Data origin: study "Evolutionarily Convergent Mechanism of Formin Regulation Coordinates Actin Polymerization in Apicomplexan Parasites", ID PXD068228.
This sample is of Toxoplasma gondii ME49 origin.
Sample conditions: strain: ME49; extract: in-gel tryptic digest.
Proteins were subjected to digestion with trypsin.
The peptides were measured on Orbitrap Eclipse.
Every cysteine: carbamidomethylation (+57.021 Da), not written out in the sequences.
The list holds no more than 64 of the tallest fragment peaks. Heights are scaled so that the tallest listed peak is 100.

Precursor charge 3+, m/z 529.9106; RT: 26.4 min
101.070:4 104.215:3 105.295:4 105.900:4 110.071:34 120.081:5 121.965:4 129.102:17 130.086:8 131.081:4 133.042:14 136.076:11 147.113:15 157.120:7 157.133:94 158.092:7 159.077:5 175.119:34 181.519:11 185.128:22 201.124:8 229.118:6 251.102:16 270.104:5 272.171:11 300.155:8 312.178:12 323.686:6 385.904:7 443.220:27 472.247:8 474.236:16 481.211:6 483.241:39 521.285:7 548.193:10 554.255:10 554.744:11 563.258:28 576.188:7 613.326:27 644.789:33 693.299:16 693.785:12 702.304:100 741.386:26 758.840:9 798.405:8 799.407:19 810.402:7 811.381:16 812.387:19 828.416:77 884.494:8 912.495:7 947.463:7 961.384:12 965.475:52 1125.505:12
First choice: ALDYCHSQGIMHR (prob. 0.99)
Molecular formula: C66H102N22O20S2
Precursor error: +1.1 ppm
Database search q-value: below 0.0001
Protein match: non-specific serine/threonine protein kinase (TGME49_263070, S8GMD6)
Protein positions: 337-349
Organism: Toxoplasma gondii
Measured neutral mass: 1586.710 Da
Residues whose order the peaks leave open: G9-I10
Ions assigned:
- 101.070: Q immonium
- 110.071: H immonium
- 133.042: C(cam) immonium
- 136.076: Y immonium
- 157.133: a2
- 158.092: y1-NH3
- 175.119: y1
- 185.128: b2
- 201.124: internal LD-CO
- 229.118: internal LD
- 300.155: b3
- 312.178: y2
- 443.220: y3
- 474.236: y8-H2O^2+
- 483.241: y8^2+
- 548.193: internal YCHS
- 554.255: y9-H2O^2+
- 554.744: y9-NH3^2+
- 563.258: y9^2+
- 576.188: internal DYCH
- 613.326: y5
- 644.789: y10^2+
- 693.299: y11-H2O^2+
- 693.785: y11-NH3^2+
- 702.304: y11^2+
- 741.386: y6
- 758.840: y12^2+
- 810.402: y7-H2O
- 811.381: y7-NH3
- 828.416: y7
- 947.463: y8-H2O
- 965.475: y8
- 1125.505: y9